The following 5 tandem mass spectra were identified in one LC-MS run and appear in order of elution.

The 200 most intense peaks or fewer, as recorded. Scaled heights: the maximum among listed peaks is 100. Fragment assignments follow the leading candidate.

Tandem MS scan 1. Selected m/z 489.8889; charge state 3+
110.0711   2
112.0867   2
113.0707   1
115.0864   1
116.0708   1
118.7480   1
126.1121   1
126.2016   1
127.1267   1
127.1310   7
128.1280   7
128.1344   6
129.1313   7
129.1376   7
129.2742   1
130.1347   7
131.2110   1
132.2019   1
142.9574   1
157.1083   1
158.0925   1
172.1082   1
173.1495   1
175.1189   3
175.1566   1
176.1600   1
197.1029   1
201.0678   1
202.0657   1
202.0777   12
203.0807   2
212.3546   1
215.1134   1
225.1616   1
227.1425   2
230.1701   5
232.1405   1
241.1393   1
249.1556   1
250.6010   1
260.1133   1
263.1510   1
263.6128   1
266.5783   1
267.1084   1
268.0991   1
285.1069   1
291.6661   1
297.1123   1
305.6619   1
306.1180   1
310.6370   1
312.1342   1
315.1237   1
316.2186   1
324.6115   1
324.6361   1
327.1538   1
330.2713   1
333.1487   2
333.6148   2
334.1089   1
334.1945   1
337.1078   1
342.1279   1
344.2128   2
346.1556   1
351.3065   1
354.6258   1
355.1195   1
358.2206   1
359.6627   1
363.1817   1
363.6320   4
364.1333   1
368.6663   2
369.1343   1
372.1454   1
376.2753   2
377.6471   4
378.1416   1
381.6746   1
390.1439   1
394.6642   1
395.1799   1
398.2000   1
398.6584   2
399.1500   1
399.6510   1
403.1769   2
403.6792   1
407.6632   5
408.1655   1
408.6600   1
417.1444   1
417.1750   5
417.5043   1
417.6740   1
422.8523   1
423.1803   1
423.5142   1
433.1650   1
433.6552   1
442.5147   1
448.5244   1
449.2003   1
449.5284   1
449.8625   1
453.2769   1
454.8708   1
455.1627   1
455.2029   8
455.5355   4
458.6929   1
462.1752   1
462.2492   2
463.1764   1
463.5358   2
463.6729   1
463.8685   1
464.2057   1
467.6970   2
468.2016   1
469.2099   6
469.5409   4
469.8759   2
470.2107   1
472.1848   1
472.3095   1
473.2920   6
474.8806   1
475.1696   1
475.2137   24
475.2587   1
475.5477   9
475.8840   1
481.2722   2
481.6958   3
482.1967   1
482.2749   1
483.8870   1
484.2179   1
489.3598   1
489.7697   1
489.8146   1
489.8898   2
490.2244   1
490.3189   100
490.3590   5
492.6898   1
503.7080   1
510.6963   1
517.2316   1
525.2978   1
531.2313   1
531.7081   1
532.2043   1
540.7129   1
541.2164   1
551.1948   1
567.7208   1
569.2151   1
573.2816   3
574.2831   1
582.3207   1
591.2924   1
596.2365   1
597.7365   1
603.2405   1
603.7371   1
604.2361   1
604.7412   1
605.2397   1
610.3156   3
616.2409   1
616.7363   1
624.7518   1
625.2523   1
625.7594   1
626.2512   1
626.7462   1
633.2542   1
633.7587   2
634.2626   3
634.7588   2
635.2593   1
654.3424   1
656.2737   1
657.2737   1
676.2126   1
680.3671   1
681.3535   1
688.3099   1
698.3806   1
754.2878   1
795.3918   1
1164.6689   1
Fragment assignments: y1 (175.1189), y2 (232.1405), y3 (363.1817), y4 (462.2492), y5^2+ (315.1237), y6^2+ (372.1454), y7^2+ (407.6632), y8^2+ (472.1848), y9^2+ (540.7129), b3 (525.2978), b3^2+ (263.1510), b4 (654.3424), b7^2+ (503.7080), y1-H2O (157.1083), y1-NH3 (158.0925), y2-NH3 (215.1134), y3-NH3 (346.1556), y5-H2O^2+ (306.1180), y6-NH3^2+ (363.6320), y7-H2O^2+ (398.6584), y7-NH3^2+ (399.1500), y8-H2O^2+ (463.1764), y9-H2O^2+ (531.7081), precursor-H2O^3+ (483.8870), precursor^3+ (489.8898), imm H (110.0711), imm R-NH3 (112.0867), cleaved tag (230.1701), reporter ion (127.1267), reporter ion (127.1310), reporter ion (128.1280), reporter ion (128.1344), reporter ion (129.1313), reporter ion (129.1376), reporter ion (130.1347), y6-NH3^2+ isotope (364.1333), y7-NH3^2+ isotope (399.6510), y7^2+ isotope (408.1655), precursor-H2O^3+ isotope (484.2179), precursor^3+ isotope (490.2244), y9^2+ isotope (541.2164)
Ranking:
* [TMT6plex]-GTHEANEVMGR with a calcium ion in place of two protons (+37.947 Da); the site is not settled, probability 90%

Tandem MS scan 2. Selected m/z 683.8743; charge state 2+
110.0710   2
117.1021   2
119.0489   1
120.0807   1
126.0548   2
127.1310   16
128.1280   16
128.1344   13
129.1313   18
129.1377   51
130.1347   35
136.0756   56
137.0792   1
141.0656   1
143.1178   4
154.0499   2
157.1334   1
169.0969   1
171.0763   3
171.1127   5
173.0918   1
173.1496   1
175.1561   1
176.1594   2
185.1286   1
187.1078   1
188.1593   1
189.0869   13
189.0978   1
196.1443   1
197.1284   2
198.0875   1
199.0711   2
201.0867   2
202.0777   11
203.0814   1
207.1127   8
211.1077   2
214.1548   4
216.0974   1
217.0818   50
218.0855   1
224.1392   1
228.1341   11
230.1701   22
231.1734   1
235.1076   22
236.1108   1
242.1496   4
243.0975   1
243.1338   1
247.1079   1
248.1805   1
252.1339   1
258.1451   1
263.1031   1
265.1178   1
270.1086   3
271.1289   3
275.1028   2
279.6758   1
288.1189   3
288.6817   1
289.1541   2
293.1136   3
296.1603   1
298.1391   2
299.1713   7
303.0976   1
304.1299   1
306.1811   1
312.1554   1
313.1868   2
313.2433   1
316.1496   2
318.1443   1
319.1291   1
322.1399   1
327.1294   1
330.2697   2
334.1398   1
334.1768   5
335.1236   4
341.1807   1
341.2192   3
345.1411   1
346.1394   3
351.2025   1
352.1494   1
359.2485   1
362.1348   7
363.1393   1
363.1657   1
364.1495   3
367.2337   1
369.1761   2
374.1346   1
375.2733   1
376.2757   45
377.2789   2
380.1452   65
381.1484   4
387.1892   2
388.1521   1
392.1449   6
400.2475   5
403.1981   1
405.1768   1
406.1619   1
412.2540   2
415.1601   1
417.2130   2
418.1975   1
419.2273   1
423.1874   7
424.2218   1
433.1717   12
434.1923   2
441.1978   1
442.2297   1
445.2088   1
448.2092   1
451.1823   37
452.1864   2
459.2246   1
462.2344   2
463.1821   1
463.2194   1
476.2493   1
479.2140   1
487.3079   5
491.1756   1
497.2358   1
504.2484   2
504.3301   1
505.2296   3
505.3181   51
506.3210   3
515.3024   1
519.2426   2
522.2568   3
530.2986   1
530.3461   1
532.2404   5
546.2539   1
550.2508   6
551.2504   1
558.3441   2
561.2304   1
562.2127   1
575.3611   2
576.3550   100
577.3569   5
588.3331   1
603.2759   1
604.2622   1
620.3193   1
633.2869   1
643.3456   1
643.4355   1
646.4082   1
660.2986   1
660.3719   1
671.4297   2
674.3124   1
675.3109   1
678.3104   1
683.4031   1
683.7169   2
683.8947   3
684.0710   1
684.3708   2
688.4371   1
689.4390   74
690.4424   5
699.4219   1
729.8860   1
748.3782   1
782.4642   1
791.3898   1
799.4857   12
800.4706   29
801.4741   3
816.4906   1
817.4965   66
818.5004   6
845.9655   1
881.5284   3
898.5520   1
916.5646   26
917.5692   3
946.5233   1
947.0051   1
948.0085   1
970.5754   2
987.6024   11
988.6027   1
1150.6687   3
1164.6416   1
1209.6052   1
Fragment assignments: y1 (376.2757), y2 (505.3181), y3 (576.3550), y4 (689.4390), y5 (817.4965), y6 (916.5646), y7 (987.6024), y8 (1150.6687), b2 (217.0818), b3 (380.1452), b4 (451.1823), b5 (550.2508), b6 (678.3104), b7 (791.3898), y1-NH3 (359.2485), y2-H2O (487.3079), y3-H2O (558.3441), y4-H2O (671.4297), y5-H2O (799.4857), y5-NH3 (800.4706), y5-H2O^2+ (400.2475), y6-H2O (898.5520), y7-NH3 (970.5754), b2-H2O (199.0711), b3-H2O (362.1348), b4-H2O (433.1717), b5-H2O (532.2404), b6-H2O (660.2986), a2 (189.0869), a3 (352.1494), a4 (423.1874), a5 (522.2568), int. AV-CO (143.1178), int. LA-CO (157.1334), int. AV (171.1127), int. AE-CO (173.0918), int. LA (185.1286), int. AE (201.0867), int. YA-CO (207.1127), int. QL-CO (214.1548), int. VQ (228.1341), int. YA (235.1076), int. QL (242.1496), int. EY-CO (265.1178), int. EY-H2O (275.1028), int. EY (293.1136), int. AVQ (299.1713), int. QLA (313.1868), int. YAV (334.1768), int. VQL (341.2192), int. EYA-H2O (346.1394), int. EYA (364.1495), int. AVQL (412.2540), int. QLAE (442.2297), int. YAVQ (462.2344), int. EYAV (463.2194), imm Y (136.0756), cleaved tag (230.1701), reporter ion (127.1310), reporter ion (128.1280), reporter ion (128.1344), reporter ion (129.1313), reporter ion (129.1377), reporter ion (130.1347), imm Y isotope (137.0792), b2 isotope (218.0855), cleaved tag isotope (231.1734), int. YA isotope (236.1108), b3-H2O isotope (363.1393), y1 isotope (377.2789), b3 isotope (381.1484), b4 isotope (452.1864), y2 isotope (506.3210), b5 isotope (551.2504), y3 isotope (577.3569), y4 isotope (690.4424), y5-NH3 isotope (801.4741), y5 isotope (818.5004), y6 isotope (917.5692), y7 isotope (988.6027)
Ranking:
* SEYAVQLAEK[TMT6plex], probability 99%

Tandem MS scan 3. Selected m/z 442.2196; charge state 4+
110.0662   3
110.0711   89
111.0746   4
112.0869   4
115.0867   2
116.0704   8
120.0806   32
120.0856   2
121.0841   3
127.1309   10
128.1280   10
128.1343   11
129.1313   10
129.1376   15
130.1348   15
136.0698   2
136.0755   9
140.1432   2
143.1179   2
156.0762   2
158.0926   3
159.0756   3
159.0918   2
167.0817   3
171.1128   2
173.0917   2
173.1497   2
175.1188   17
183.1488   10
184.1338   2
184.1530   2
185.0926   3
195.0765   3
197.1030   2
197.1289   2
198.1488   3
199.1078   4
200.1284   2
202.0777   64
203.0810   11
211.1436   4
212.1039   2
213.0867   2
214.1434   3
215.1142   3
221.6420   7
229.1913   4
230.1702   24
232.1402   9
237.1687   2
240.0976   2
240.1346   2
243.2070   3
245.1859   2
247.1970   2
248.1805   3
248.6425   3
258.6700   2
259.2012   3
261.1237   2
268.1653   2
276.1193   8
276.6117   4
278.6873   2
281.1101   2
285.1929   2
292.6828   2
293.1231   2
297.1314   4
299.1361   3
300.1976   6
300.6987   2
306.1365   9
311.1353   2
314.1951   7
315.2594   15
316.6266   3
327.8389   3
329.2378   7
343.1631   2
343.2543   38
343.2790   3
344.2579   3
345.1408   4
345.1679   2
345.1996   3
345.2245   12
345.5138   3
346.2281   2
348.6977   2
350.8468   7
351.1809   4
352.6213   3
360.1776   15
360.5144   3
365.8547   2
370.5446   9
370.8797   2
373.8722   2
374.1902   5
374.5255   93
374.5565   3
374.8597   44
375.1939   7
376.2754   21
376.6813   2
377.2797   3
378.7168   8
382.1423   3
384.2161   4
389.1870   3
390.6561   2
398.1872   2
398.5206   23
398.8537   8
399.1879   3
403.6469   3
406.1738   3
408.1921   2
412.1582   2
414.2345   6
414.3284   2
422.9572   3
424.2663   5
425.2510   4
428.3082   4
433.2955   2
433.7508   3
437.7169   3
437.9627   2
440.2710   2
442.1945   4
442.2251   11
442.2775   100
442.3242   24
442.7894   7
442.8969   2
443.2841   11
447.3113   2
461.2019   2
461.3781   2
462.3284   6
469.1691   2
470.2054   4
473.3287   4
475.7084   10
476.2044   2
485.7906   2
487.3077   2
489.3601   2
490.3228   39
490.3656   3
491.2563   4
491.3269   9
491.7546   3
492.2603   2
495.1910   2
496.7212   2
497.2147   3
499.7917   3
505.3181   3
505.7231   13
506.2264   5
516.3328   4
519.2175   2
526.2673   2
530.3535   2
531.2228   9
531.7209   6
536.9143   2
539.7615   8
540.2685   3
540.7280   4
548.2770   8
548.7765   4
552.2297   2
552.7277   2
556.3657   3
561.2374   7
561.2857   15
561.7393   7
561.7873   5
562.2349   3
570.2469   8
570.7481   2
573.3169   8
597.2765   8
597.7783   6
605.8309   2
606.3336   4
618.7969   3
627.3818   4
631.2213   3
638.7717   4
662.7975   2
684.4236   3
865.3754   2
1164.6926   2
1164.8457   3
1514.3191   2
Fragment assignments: y1 (175.1188), y2 (232.1402), y3 (345.2245), y4^2+ (221.6420), y5 (573.3169), y8^2+ (470.2054), y9^2+ (505.7231), y10^2+ (570.2469), y11^2+ (638.7717), b1 (343.2543), b2 (490.3228), b3 (627.3818), b3^2+ (314.1951), b4^2+ (378.7168), b5^2+ (414.2345), b8^2+ (597.2765), b9^2+ (662.7975), y1-NH3 (158.0926), y2-NH3 (215.1142), y4-H2O (424.2663), y4-NH3 (425.2510), y7-NH3^2+ (412.1582), y8-H2O^2+ (461.2019), y9-H2O^2+ (496.7212), y9-NH3^2+ (497.2147), y10-H2O^2+ (561.2374), a1 (315.2594), a2 (462.3284), precursor-H2O^4+ (437.7169), precursor-NH3^4+ (437.9627), int. AV-CO (143.1179), int. AV (171.1128), int. PL-CO (183.1488), int. PL (211.1436), int. PLG (268.1653), imm H (110.0711), imm R-NH3 (112.0869), imm F (120.0806), cleaved tag (230.1702), reporter ion (127.1309), reporter ion (128.1280), reporter ion (128.1343), reporter ion (129.1313), reporter ion (129.1376), reporter ion (130.1348), imm H isotope (111.0746), imm F isotope (121.0841), int. PL-CO isotope (184.1530), b1 isotope (344.2579), y3 isotope (346.2281), b2 isotope (491.3269), y9^2+ isotope (506.2264), y10-H2O^2+ isotope (561.7393), y10^2+ isotope (570.7481), b8^2+ isotope (597.7783)
Ranking:
* [TMT6plex]-IFHEAVNDMPLGR and a calcium ion in place of two protons (+37.947 Da), position not fixed by the fragments, probability 90%

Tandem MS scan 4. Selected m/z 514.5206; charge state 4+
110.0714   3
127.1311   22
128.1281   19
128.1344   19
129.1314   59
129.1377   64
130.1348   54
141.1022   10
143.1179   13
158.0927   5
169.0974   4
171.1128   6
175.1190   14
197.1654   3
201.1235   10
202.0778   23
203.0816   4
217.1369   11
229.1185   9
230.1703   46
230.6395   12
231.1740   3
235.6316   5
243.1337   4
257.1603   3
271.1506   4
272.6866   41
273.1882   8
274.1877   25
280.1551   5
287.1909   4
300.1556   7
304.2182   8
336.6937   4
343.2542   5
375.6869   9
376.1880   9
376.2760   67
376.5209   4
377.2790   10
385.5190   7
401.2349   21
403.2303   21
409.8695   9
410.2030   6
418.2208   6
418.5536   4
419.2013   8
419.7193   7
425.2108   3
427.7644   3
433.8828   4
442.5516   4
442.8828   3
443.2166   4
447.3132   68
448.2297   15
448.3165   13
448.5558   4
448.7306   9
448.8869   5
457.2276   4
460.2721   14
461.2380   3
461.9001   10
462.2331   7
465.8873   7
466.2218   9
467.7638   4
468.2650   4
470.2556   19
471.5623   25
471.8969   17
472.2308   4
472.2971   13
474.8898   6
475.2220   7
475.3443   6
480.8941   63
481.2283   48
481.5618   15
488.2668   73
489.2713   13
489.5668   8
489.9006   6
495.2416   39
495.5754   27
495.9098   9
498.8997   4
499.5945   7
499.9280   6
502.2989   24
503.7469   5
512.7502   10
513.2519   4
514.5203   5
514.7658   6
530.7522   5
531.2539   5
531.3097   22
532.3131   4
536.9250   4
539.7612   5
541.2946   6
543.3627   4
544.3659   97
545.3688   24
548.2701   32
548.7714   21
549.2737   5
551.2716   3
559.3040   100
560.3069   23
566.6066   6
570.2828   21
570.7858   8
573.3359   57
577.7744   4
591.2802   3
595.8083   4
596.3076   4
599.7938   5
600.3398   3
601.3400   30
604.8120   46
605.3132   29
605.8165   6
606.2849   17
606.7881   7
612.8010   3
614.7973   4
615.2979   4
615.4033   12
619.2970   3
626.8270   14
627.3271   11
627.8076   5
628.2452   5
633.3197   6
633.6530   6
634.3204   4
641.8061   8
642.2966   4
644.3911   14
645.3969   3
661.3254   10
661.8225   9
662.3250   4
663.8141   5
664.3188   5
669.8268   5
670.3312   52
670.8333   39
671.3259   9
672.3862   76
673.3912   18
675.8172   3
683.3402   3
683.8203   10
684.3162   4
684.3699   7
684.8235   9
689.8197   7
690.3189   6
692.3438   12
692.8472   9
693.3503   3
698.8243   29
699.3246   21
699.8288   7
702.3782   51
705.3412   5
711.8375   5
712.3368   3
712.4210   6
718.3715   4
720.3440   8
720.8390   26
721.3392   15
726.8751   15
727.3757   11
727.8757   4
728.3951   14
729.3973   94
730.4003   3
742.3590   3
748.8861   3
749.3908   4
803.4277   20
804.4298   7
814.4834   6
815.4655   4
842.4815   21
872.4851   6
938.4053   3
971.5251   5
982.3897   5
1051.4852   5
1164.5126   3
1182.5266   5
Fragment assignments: y1 (376.2760), y2 (447.3132), y3 (544.3659), y3^2+ (272.6866), y4 (615.4033), y9^2+ (570.2828), y10^2+ (626.8270), y11^2+ (692.3438), y12^2+ (748.8861), b1 (287.1909), b2 (401.2349), b3 (488.2668), b4 (559.3040), b5 (672.3862), b6 (803.4277), y5-NH3 (712.4210), y8-NH3 (1051.4852), y11-H2O^2+ (683.3402), b3-H2O (470.2556), b4-H2O (541.2946), a3 (460.2721), a4 (531.3097), a5 (644.3911), precursor^4+ (514.5203), cleaved tag (230.1703), reporter ion (127.1311), reporter ion (128.1281), reporter ion (128.1344), reporter ion (129.1314), reporter ion (129.1377), reporter ion (130.1348), cleaved tag isotope (231.1740), y3^2+ isotope (273.1882), y1 isotope (377.2790), y2 isotope (448.3165), b3 isotope (489.2713), a4 isotope (532.3131), y3 isotope (545.3688), b4 isotope (560.3069), y9^2+ isotope (570.7858), y10^2+ isotope (627.3271), a5 isotope (645.3969), b5 isotope (673.3912), y11^2+ isotope (692.8472), y11^2+ 2nd isotope (693.3503), y12^2+ isotope (749.3908), b6 isotope (804.4298)
Ranking:
* [TMT6plex]-GNSALMIAETANAPAK[TMT6plex] with a calcium ion in place of two protons (+37.947 Da); the site is not settled, probability 90%

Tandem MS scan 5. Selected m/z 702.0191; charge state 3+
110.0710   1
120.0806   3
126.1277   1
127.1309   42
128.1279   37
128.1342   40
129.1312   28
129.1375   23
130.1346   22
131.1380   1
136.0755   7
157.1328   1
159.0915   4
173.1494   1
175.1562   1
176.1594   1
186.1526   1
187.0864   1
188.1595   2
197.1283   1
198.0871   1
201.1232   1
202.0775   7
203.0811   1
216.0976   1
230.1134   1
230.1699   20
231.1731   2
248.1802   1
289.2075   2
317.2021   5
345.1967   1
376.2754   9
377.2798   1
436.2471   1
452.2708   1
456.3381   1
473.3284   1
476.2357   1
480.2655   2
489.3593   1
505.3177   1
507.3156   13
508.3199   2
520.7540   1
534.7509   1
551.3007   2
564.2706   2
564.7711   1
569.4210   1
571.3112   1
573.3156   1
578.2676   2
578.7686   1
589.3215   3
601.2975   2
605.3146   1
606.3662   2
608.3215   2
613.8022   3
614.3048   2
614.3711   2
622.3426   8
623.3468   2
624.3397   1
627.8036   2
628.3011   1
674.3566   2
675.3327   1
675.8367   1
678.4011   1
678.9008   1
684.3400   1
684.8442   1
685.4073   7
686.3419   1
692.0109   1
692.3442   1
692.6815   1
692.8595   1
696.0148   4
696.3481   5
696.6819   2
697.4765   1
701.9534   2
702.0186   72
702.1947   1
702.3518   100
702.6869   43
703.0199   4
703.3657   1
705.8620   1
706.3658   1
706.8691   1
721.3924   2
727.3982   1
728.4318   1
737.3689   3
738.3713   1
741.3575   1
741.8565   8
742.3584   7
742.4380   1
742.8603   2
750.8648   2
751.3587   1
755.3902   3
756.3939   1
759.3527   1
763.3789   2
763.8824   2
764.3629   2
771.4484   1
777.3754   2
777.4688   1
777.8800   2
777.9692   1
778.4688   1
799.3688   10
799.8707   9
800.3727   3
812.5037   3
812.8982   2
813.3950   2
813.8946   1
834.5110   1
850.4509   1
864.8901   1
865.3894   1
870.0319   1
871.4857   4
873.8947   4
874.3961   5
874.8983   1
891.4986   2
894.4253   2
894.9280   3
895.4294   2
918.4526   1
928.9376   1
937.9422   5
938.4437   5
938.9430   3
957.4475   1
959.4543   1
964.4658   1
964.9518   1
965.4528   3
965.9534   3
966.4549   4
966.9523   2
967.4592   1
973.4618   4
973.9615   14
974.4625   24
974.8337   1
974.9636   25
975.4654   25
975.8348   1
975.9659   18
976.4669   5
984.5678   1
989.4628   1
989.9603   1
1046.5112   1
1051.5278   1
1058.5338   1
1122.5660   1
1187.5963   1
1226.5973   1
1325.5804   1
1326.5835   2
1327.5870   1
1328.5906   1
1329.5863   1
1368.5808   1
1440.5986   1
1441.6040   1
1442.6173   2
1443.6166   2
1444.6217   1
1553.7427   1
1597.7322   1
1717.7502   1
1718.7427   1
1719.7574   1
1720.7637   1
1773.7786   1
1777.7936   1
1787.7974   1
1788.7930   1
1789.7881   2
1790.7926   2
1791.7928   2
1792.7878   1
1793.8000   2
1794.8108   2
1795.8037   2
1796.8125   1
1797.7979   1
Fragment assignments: y1 (376.2754), y2 (507.3156), y3 (622.3426), y4 (759.3527), y7 (1058.5338), y9^2+ (675.3327), y11 (1553.7427), y11^2+ (777.3754), y12^2+ (812.8982), y13^2+ (894.4253), b1 (317.2021), b2 (480.2655), b3 (551.3007), b4 (608.3215), b5 (755.3902), b6 (918.4526), b7 (1046.5112), b12 (1597.7322), y3-NH3 (605.3146), a1 (289.2075), a2 (452.2708), a5 (727.3982), precursor-H2O^3+ (696.0148), precursor^3+ (702.0186), imm F (120.0806), imm Y (136.0755), cleaved tag (230.1699), reporter ion (126.1277), reporter ion (127.1309), reporter ion (128.1279), reporter ion (128.1342), reporter ion (129.1312), reporter ion (129.1375), reporter ion (130.1346), reporter ion (131.1380), cleaved tag isotope (231.1731), y1 isotope (377.2798), y2 isotope (508.3199), y3 isotope (623.3468), y9^2+ isotope (675.8367), precursor-H2O^3+ isotope (696.3481), precursor-H2O^3+ 2nd isotope (696.6819), precursor^3+ isotope (702.3518), precursor^3+ 2nd isotope (702.6869), precursor^3+ 3rd isotope (703.0199), b5 isotope (756.3939), y11^2+ isotope (777.8800), y12^2+ isotope (813.3950), y12^2+ 2nd isotope (813.8946), y13^2+ isotope (894.9280), y13^2+ 2nd isotope (895.4294)
Ranking:
* [TMT6plex]-SYAGFYQSVIDDMK[TMT6plex] plus a sodium ion in place of a proton (+21.982 Da), site not determined, probability 90%

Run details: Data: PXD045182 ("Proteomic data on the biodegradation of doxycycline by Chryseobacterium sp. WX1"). Organism(s): Chryseobacterium sp. P567. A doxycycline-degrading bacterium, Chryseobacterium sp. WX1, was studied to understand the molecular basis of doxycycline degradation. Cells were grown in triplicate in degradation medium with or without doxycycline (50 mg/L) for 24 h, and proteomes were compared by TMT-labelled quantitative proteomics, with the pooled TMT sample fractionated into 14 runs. Experimental condition: strain: WX1; material: cells; time: 24 h; medium: doxycycline degradation medium. The proteins had been digested by trypsin. Instrument: Orbitrap Exploris 480; fragmentation: HCD.